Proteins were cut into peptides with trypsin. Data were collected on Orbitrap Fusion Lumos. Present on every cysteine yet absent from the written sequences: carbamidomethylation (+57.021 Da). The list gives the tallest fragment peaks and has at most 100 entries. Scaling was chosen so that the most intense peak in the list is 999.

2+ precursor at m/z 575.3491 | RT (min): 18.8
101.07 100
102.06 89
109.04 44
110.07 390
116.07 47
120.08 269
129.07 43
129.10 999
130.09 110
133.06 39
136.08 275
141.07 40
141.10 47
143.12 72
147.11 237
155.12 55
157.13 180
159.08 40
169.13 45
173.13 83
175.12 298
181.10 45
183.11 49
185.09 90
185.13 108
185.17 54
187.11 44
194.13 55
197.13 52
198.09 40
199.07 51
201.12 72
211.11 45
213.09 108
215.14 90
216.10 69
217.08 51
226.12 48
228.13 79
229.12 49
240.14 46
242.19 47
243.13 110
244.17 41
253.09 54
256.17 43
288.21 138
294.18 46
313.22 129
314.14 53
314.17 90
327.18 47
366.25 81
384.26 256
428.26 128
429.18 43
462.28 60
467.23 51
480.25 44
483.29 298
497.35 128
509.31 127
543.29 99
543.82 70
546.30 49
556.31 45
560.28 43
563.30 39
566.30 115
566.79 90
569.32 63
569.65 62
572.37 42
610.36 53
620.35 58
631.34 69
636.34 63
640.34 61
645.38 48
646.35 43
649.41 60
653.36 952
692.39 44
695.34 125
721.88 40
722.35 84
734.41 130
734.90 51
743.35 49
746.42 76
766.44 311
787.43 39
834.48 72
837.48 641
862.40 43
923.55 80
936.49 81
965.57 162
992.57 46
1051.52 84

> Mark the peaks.
175.12	y(1) +R
288.21	y(2) +I
556.31	y(4) +MH
653.36	y(5) +P
327.18	y(5)^2+
766.44	y(6) +L
837.48	y(7) +A
965.57	y(8) +K
483.29	y(8)^2+
185.13	b(2) +AL
313.22	b(3) +K
384.26	b(4) +A
497.35	b(5) +L
636.34	y(5)-NH3
366.25	b(4)-H2O
157.13	a(2)
110.07	Imm-H

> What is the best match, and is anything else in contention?
1) ALKALPMHIR - 0.99

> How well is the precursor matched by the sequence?
m/z (calc) = 575.3499; error = -1.4 ppm.